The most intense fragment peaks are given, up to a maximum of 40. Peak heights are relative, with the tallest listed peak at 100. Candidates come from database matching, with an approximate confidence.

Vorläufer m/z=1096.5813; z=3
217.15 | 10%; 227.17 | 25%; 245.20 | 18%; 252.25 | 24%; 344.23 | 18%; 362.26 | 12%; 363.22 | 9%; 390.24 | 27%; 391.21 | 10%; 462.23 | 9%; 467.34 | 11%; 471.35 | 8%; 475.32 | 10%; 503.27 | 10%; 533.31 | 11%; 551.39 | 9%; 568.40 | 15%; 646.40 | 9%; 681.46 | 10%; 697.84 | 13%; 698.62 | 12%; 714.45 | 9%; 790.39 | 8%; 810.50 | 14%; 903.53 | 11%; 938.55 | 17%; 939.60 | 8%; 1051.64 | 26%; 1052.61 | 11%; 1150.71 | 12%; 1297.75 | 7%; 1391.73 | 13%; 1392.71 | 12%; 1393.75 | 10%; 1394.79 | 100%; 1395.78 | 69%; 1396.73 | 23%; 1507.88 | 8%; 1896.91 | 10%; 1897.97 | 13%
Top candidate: no reliable match

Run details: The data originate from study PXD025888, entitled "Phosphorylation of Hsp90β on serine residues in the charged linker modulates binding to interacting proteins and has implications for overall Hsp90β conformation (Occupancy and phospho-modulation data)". This one is from Homo sapiens. Measurements were performed with Orbitrap Fusion as the instrument. The fragment scans are low resolution (about ±0.5 m/z).